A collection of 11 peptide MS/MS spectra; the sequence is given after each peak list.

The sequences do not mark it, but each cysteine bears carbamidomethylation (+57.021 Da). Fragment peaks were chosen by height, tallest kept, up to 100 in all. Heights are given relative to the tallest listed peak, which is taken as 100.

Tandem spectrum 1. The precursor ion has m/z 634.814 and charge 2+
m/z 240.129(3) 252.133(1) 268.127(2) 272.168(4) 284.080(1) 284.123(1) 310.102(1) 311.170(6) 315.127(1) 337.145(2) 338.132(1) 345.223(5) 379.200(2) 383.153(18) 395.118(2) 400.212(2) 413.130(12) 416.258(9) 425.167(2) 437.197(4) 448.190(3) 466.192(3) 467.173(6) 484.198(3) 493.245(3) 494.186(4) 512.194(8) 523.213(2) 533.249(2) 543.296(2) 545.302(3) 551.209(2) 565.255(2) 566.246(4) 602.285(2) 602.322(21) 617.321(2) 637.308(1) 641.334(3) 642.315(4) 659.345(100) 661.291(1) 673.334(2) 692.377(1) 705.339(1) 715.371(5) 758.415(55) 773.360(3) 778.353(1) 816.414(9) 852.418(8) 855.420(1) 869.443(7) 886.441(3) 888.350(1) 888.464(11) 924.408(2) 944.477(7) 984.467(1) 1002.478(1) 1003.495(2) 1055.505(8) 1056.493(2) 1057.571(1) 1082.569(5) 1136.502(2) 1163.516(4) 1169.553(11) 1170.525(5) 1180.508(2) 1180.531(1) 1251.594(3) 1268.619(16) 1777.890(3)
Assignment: VNADE(-h2o)VGGEALGR (prob. 0.85)
Chemical formula: C52H85N17O20 | Monoisotopic mass: 1267.6157 Da | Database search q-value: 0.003 | Residues whose order the peaks leave open: L11-R13
Fragment assignments: 268.127 (b3-NH3) | 315.127 (internal GGEA) | 345.223 (y3) | 383.153 (b4-NH3) | 416.258 (y4) | 494.186 (b5-NH3) | 545.302 (y5) | 602.322 (y6) | 641.334 (y7-H2O) | 642.315 (y7-NH3) | 659.345 (y7) | 758.415 (y8) | 852.418 (y9-NH3) | 869.443 (y9) | 924.408 (b10) | 984.467 (y10) | 1055.505 (y11) | 1169.553 (y12) | 1268.619 (precursor)

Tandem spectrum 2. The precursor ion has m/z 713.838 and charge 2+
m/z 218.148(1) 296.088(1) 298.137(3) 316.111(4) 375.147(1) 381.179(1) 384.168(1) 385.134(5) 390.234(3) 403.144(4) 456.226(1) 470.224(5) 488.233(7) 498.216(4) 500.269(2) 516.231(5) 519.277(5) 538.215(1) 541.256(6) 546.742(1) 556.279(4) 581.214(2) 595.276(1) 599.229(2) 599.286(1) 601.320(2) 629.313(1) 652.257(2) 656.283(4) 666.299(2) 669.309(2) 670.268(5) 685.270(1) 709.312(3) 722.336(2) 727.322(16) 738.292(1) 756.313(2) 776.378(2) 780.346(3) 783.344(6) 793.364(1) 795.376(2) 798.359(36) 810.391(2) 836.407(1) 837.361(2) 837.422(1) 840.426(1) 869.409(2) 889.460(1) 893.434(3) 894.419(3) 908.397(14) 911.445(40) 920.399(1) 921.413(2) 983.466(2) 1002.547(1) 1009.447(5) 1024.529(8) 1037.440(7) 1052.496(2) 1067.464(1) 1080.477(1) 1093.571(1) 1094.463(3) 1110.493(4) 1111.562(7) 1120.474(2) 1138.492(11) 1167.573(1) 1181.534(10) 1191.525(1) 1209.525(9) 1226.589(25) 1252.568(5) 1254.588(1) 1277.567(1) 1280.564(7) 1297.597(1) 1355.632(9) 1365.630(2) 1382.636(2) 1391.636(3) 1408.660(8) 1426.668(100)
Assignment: AEDSLLAADETAAK and a sodium ion in place of a proton (+21.982 Da), position not fixed by the fragments (prob. 0.90)
Fragment assignments: 218.148 (y2) | 316.111 (b3) | 385.134 (b4-H2O) | 390.234 (y4) | 403.144 (b4) | 456.226 (y9 2+) | 488.233 (a5) | 498.216 (b5-H2O) | 516.231 (b5) | 519.277 (y5) | 556.279 (y11 2+) | 601.320 (a6) | 629.313 (b6) | 656.283 (y6) | 669.309 (y13-H2O 2+) | 709.312 (y7-H2O) | 727.322 (y7) | 780.346 (y8-H2O) | 798.359 (y8) | 893.434 (y9-H2O) | 894.419 (y9-NH3) | 908.397 (b9) | 911.445 (y9) | 1009.447 (a10) | 1024.529 (y10) | 1037.440 (b10) | 1110.493 (a11) | 1111.562 (y11) | 1120.474 (b11-H2O) | 1138.492 (b11) | 1181.534 (a12) | 1209.525 (b12) | 1226.589 (y12) | 1252.568 (a13) | 1280.564 (b13) | 1355.632 (y13) | 1426.668 (precursor)

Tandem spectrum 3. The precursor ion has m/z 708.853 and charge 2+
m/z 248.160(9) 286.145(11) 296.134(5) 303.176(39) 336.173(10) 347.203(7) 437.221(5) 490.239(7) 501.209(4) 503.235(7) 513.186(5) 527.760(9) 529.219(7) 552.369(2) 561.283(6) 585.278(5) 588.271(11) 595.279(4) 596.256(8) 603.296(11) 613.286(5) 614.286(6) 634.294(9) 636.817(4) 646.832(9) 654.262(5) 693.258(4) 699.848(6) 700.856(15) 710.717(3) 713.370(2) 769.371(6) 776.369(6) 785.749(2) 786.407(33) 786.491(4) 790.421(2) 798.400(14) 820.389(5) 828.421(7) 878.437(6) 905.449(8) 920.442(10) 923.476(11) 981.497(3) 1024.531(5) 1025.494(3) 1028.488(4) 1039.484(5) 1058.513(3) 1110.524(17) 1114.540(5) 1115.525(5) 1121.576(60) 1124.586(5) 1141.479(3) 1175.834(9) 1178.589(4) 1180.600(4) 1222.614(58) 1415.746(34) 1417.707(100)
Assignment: GHTPTHPGTLN(deam)QR (prob. 0.99)
Chemical formula: C59H93N21O20 | Monoisotopic mass: 1415.6906 Da | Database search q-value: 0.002 | Residues whose order the peaks leave open: G1-H2, P7-N11, Q12-R13
Fragment assignments: 296.134 (b3) | 303.176 (y2) | 336.173 (y6-H2O 2+) | 490.239 (internal PTHPG) | 561.283 (y10 2+) | 603.296 (y11-NH3 2+) | 613.286 (b6-H2O) | 699.848 (precursor-H2O 2+) | 769.371 (y7-NH3) | 786.407 (y7) | 905.449 (y8-H2O) | 923.476 (y8) | 981.497 (b10-H2O) | 1024.531 (y9) | 1114.540 (b11) | 1121.576 (y10) | 1222.614 (y11)

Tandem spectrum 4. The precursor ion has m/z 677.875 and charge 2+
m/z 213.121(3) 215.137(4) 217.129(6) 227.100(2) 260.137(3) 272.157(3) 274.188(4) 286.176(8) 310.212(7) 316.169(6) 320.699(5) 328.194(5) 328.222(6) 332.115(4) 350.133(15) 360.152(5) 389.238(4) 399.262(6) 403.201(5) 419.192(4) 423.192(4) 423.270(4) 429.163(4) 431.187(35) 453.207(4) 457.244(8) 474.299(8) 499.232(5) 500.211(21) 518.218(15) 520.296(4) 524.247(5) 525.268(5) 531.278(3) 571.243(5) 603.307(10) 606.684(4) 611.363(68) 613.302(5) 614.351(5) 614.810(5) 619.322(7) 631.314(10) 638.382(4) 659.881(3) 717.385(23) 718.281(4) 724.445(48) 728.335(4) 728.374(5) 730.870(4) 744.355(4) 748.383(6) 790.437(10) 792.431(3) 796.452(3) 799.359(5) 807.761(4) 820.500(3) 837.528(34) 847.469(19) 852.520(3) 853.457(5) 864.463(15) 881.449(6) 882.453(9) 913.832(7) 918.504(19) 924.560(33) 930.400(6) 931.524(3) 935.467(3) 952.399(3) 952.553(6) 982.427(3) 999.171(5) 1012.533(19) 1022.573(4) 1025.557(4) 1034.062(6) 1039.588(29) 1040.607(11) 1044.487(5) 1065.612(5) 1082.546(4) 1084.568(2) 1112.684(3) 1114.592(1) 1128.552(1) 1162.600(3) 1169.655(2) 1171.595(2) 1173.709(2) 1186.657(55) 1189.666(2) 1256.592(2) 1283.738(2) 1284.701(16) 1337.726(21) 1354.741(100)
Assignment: (+26)-AAFDSLLHVTVR (prob. 0.85)
Monoisotopic mass: 1353.7405 Da | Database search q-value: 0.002 | Residues whose order the peaks leave open: A1-A2, V9-T10, V11-R12
Fragment assignments: 274.188 (y2) | 316.169 (b3) | 350.133 (internal FDS) | 431.187 (b4) | 474.299 (y4) | 500.211 (b5-H2O) | 518.218 (b5) | 520.296 (y9 2+) | 611.363 (y5) | 613.302 (b6-H2O) | 631.314 (b6) | 724.445 (y6) | 820.500 (y7-NH3) | 837.528 (y7) | 853.457 (a8) | 881.449 (b8) | 924.560 (y8) | 1022.573 (y9-NH3) | 1039.588 (y9) | 1186.657 (y10) | 1354.741 (precursor)

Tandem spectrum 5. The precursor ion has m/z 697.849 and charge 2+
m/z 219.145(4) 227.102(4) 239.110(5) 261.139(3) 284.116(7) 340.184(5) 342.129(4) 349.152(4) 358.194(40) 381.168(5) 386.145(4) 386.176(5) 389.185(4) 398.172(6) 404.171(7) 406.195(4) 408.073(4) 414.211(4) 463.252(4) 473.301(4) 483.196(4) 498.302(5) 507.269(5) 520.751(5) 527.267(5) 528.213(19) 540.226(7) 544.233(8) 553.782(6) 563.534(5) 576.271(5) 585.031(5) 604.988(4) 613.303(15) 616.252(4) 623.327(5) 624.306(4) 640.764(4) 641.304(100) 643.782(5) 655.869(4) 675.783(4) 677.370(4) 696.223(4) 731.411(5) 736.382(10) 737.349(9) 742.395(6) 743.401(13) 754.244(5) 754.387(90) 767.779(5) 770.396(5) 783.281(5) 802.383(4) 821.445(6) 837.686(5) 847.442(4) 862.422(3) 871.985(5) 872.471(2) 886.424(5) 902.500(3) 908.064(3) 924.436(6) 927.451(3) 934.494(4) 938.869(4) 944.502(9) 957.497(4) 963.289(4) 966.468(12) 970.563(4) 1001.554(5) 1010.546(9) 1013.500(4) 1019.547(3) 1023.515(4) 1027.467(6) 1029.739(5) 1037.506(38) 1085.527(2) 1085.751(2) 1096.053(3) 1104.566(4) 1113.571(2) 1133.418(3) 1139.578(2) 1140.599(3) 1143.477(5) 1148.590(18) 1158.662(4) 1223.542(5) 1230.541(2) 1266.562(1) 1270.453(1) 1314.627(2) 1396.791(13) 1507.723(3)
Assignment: NFEHLIPDAPEL (prob. 0.95)
Chemical formula: C64H95N15O20 | Monoisotopic mass: 1393.6878 Da | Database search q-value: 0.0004 | Termini: one end was not made by the enzyme | Residues whose order the peaks leave open: N1-H4, P7-D8, E11-L12
Fragment assignments: 227.102 (internal PE) | 261.139 (y2) | 340.184 (y3-H2O) | 358.194 (y3) | 528.213 (b4) | 641.304 (b5) | 736.382 (b6-H2O) | 754.387 (b6) | 966.468 (b8) | 1037.506 (b9)

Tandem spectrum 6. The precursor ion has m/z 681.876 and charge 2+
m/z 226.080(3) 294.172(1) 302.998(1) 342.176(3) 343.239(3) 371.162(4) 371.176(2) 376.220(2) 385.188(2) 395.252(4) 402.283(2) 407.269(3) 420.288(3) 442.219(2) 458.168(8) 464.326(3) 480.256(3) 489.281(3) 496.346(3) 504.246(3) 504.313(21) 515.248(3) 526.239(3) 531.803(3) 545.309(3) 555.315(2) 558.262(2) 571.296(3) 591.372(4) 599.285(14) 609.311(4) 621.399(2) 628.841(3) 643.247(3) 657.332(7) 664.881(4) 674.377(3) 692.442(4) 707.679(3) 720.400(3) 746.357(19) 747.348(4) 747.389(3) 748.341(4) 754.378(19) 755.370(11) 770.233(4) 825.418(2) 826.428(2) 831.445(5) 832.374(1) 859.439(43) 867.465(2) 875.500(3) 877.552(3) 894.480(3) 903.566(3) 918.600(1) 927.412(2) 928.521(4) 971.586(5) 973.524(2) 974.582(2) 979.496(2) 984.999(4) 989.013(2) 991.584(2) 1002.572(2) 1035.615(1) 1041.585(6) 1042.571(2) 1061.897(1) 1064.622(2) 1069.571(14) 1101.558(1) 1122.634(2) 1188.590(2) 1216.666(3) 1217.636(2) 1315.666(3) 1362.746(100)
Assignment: M(ox)LE(-h2o)NIFLPLFK (prob. 0.90)
Chemical formula: C67H103N13O15S | Monoisotopic mass: 1361.7417 Da | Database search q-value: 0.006 | Residues whose order the peaks leave open: M1-E3
Fragment assignments: 407.269 (y3) | 504.313 (y4) | 599.285 (b5) | 746.357 (b6) | 831.445 (a7) | 859.439 (b7) | 877.552 (y7) | 974.582 (y8-NH3) | 991.584 (y8) | 1041.585 (a9) | 1069.571 (b9) | 1216.666 (b10) | 1362.746 (precursor)

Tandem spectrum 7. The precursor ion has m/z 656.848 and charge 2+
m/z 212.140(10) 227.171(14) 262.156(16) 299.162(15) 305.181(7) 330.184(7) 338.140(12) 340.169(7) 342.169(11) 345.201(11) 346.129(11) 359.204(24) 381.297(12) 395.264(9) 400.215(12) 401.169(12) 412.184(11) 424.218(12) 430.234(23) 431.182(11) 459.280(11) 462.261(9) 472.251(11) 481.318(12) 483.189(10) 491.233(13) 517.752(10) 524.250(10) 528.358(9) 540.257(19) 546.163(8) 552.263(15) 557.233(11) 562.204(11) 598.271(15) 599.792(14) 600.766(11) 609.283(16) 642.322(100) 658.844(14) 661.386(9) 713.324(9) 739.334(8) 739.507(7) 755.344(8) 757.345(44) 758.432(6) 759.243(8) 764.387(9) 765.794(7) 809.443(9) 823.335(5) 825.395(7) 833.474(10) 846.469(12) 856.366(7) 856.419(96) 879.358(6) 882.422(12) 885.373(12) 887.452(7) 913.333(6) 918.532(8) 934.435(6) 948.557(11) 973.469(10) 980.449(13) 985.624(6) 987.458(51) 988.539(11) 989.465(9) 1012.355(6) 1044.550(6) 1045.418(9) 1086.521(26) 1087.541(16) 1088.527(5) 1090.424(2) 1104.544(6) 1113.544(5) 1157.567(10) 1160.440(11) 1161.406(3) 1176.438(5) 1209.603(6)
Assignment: LLVMVDPDAPSR (prob. 0.99)
Chemical formula: C57H97N15O18S | Monoisotopic mass: 1311.6857 Da | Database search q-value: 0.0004 | Termini: one end was not made by the enzyme | Residues whose order the peaks leave open: P7-D8, S11-R12
Fragment assignments: 227.171 (b2) | 262.156 (y2) | 330.184 (internal VMV) | 359.204 (y3) | 430.234 (y4) | 642.322 (y6) | 739.334 (y7-H2O) | 757.345 (y7) | 856.419 (y8) | 987.458 (y9) | 1086.521 (y10)

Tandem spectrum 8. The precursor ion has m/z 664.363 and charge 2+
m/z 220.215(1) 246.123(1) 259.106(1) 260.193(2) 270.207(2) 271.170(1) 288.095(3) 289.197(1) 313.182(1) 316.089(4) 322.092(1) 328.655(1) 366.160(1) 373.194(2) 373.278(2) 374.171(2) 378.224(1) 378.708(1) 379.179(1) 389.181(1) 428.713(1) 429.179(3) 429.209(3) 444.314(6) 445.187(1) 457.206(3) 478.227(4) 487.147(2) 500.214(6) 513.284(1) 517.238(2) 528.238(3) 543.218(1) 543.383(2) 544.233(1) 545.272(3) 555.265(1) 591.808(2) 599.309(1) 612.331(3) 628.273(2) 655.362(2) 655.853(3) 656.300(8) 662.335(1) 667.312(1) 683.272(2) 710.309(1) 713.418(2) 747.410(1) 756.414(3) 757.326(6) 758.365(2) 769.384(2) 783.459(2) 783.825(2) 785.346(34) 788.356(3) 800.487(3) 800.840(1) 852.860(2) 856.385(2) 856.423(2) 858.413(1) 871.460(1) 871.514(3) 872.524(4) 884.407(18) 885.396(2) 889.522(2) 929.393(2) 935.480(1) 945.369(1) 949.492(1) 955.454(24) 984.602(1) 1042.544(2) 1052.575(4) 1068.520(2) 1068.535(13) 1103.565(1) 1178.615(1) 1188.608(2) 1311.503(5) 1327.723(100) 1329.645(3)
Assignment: M(ox)D(-h2o)VLAQEVALLK (prob. 0.90)
Chemical formula: C59H102N14O18S | Monoisotopic mass: 1326.7217 Da | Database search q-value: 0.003 | Residues whose order the peaks leave open: M1-V3, L11-K12
Fragment assignments: 260.193 (y2) | 313.182 (internal LAQ) | 373.278 (y3) | 444.314 (y4) | 457.206 (b4) | 528.238 (b5) | 543.383 (y5) | 655.362 (precursor-H2O 2+) | 655.853 (precursor-NH3 2+) | 656.300 (b6) | 783.459 (y7-NH3) | 785.346 (b7) | 800.487 (y7) | 871.514 (y8) | 884.407 (b8) | 955.454 (b9) | 984.602 (y9) | 1068.535 (b10) | 1327.723 (precursor)

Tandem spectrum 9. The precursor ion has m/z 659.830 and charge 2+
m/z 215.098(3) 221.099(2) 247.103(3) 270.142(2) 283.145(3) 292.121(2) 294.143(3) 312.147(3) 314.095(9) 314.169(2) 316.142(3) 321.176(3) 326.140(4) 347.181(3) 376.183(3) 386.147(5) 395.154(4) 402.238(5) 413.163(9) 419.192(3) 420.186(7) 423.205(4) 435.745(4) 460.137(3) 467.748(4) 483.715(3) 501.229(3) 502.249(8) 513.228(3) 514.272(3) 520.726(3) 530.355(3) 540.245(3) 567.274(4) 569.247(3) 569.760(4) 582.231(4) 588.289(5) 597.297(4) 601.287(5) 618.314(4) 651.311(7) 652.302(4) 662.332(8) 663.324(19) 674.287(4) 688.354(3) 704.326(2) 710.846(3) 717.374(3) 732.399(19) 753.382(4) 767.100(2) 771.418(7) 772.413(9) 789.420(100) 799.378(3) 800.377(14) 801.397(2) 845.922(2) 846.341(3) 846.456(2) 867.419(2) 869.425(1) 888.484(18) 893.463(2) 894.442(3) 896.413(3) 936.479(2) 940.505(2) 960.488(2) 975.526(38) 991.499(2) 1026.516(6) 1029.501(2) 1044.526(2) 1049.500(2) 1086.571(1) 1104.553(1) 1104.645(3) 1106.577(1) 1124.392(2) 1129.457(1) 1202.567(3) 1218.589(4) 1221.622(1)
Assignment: VDESVGTTQNLR (prob. 0.99)
Chemical formula: C53H91N17O22 | Monoisotopic mass: 1317.6525 Da | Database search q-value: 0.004 | Termini: one end was not made by the enzyme | Residues whose order the peaks leave open: V1-D2, T7-Q9, N10-R12
Fragment assignments: 326.140 (b3-H2O) | 402.238 (y3) | 413.163 (b4-H2O) | 435.745 (y8-H2O 2+) | 569.247 (b6-H2O) | 601.287 (y11-H2O 2+) | 651.311 (precursor-NH3 2+) | 732.399 (y6) | 771.418 (y7-H2O) | 789.420 (y7) | 888.484 (y8) | 975.526 (y9) | 1086.571 (y10-H2O) | 1104.553 (y10) | 1202.567 (y11-NH3)

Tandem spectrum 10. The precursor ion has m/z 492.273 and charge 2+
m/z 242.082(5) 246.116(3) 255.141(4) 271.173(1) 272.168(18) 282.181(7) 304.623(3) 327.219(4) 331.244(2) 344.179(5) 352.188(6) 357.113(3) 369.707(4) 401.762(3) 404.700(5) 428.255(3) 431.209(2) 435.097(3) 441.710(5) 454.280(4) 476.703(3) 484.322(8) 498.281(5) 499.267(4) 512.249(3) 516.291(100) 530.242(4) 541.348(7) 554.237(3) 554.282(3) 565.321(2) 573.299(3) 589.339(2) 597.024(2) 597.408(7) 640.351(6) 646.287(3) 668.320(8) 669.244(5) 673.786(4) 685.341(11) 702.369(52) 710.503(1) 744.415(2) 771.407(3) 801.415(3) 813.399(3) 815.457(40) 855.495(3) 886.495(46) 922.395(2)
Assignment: PALWPFPR (prob. 0.99)
Chemical formula: C50H70N12O9 | Monoisotopic mass: 982.5389 Da | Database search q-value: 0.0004 | Termini: one end was not made by the enzyme | Residues whose order the peaks leave open: P7-R8
Fragment assignments: 255.141 (y2-NH3) | 272.168 (y2) | 282.181 (b3) | 431.209 (internal WPF) | 498.281 (y4-H2O) | 499.267 (y4-NH3) | 516.291 (y4) | 565.321 (b5) | 685.341 (y5-NH3) | 702.369 (y5) | 815.457 (y6) | 886.495 (y7)

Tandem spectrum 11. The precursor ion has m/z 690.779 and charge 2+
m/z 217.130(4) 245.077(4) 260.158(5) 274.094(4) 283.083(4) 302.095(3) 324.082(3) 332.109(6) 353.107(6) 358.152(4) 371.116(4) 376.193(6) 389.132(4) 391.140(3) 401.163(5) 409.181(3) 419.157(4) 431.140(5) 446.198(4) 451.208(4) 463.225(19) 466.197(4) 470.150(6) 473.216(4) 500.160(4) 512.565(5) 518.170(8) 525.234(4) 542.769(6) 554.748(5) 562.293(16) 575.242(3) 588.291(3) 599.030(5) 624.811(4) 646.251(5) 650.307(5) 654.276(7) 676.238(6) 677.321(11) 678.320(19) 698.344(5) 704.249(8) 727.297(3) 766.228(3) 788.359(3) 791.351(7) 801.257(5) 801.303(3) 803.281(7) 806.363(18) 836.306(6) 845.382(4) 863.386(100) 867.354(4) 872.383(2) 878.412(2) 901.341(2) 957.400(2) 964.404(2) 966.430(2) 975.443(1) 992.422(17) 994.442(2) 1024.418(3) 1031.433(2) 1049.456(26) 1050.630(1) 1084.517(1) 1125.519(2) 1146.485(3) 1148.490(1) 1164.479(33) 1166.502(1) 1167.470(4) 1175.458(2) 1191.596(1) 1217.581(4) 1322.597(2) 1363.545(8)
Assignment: SEDGEGEDVSNSR (prob. 0.99)
Chemical formula: C51H81N17O28 | Monoisotopic mass: 1379.5437 Da | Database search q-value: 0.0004 | Termini: one end was not made by the enzyme | Residues whose order the peaks leave open: S1-E2, N11-R13
Fragment assignments: 245.077 (internal ED) | 332.109 (b3) | 371.116 (b4-H2O) | 376.193 (y3) | 389.132 (b4) | 401.163 (internal GEDV) | 431.140 (internal EDGE) | 446.198 (y4-NH3) | 463.225 (y4) | 500.160 (b5-H2O) | 518.170 (b5) | 525.234 (y10 2+) | 562.293 (y5) | 676.238 (a7) | 677.321 (y6) | 704.249 (b7) | 788.359 (y7-H2O) | 801.257 (b8-H2O) | 806.363 (y7) | 845.382 (y8-H2O) | 863.386 (y8) | 992.422 (y9) | 1031.433 (y10-H2O) | 1049.456 (y10) | 1146.485 (y11-H2O) | 1164.479 (y11)

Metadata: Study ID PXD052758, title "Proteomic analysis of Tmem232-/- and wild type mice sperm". Organism of origin: Mus musculus. Proteins were digested with trypsin. Mass spectrometer used: timsTOF Pro. Charge deconvolution was applied to those fragments whose charge was readable.